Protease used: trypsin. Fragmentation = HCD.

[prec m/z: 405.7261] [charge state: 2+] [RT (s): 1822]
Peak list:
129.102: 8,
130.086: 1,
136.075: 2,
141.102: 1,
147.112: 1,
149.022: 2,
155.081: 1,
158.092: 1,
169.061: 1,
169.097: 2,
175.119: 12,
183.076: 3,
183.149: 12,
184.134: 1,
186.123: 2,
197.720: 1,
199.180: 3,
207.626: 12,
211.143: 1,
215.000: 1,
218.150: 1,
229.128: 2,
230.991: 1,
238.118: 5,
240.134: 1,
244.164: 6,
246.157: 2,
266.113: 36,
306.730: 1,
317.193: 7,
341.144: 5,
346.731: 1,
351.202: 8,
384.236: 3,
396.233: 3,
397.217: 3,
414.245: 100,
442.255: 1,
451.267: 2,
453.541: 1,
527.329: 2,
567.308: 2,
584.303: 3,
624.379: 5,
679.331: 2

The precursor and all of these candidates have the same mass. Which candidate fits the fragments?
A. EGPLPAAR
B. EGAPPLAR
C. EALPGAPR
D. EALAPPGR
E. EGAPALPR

The answer is A, EGPLPAAR. The b and y ion matches total 7 for A, 3 for B, 1 for C, 1 for D and 2 for E.

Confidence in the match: confident, 99%
Peak identities:
- PA-CO internal, 141.102
- GP internal, 155.081
- y1-NH3, 158.092
- b2-H2O, 169.061
- PA internal, 169.097
- y1, 175.119
- PL-CO internal, 183.149
- y4^2, 207.626
- PL internal, 211.143
- y2-NH3, 229.128
- PAA internal, 240.134
- y2, 246.157
- b3-H2O, 266.113
- y3, 317.193
- y4-H2O, 396.233
- prec-NH3^2, 397.217
- y4, 414.245
- y5, 527.329
- y6, 624.379